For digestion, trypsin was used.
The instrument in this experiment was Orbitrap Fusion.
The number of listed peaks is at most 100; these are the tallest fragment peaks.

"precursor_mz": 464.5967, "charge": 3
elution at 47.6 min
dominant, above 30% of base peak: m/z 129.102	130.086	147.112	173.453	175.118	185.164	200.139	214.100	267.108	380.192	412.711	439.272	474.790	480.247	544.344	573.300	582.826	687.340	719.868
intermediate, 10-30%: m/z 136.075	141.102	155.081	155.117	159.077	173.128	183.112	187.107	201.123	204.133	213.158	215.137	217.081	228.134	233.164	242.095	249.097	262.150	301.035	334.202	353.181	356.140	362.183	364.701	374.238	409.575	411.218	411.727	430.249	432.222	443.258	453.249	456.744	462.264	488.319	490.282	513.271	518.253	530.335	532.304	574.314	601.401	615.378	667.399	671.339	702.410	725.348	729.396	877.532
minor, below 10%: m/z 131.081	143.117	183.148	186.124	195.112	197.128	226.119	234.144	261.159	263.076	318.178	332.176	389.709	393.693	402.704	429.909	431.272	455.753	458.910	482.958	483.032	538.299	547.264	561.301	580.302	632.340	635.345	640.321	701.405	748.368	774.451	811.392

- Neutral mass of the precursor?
  Multiplying (m/z − 1.00728) by 3 gives a neutral mass of 1390.768 Da.

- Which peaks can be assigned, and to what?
  a2 = 200.139 | y10 2+ = 582.826 | y7 2+ = 439.272 | y8 2+ = 474.790 | y1 = 175.118 | y5 = 667.399 | y9 2+ = 532.304 | y7 = 877.532 | y5 2+ = 334.202 | y4 = 530.335 | b2 = 228.134 | y10-NH3 2+ = 574.314 | y3 = 431.272

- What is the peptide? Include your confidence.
  NITDAPIHVQKR, 0.99